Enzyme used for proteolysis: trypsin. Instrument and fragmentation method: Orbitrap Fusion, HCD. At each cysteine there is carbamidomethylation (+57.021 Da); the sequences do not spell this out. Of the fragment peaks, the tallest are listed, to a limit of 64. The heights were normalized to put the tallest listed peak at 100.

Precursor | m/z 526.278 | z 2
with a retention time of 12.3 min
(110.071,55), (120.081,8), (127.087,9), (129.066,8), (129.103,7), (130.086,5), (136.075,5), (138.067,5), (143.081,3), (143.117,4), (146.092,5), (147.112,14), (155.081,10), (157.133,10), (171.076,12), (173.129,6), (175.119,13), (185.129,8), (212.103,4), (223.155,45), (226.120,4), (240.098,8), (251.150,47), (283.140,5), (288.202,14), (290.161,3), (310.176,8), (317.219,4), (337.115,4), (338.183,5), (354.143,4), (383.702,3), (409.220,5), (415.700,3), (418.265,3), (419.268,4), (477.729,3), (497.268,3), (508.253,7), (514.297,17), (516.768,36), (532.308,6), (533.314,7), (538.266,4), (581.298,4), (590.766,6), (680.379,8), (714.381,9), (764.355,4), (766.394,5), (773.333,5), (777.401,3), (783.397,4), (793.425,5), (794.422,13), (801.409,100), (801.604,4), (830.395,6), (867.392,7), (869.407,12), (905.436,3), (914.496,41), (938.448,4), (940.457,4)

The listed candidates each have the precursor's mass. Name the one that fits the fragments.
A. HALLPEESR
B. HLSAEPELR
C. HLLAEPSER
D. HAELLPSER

Candidate B, HLSAEPELR.

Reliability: firm
Ion assignments:
imm. H: 110.071
y1: 175.119
a2: 223.155
b2: 251.150
y2: 288.202
b3: 338.183
b4: 409.220
y4-NH3: 497.268
y4: 514.297
b5: 538.266
y6: 714.381
b7: 764.355
y7-H2O: 783.397
y7: 801.409
y8: 914.496